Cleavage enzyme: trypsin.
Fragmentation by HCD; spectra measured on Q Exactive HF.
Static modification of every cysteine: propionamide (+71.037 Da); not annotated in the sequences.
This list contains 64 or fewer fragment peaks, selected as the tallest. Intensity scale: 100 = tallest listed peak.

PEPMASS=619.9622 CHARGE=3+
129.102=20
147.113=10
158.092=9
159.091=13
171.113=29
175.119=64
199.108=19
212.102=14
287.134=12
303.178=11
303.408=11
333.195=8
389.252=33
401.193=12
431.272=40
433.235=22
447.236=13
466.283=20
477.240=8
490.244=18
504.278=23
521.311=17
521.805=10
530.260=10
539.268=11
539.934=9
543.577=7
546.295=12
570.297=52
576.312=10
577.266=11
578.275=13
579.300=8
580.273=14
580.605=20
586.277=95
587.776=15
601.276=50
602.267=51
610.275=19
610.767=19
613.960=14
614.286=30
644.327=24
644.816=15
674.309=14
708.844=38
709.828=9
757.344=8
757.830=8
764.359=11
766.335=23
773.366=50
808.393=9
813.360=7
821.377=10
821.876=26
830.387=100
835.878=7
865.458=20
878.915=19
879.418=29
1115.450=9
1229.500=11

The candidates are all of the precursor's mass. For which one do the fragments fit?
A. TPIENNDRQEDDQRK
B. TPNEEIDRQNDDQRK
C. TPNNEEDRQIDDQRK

B

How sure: confident, 99%
Identified fragments:
129.102	y1-H2O
147.113	y1
171.113	a2
199.108	b2
431.272	y3
546.295	y4
586.277	y14^3
587.776	y9^2
613.960	precursor-H2O^3
614.286	precursor-NH3^3
644.327	y10^2
708.844	y11^2
764.359	y12-H2O^2
773.366	y12^2
821.377	y13-H2O^2
821.876	y13-NH3^2
830.387	y13^2
878.915	y14^2
879.418	y14^2+i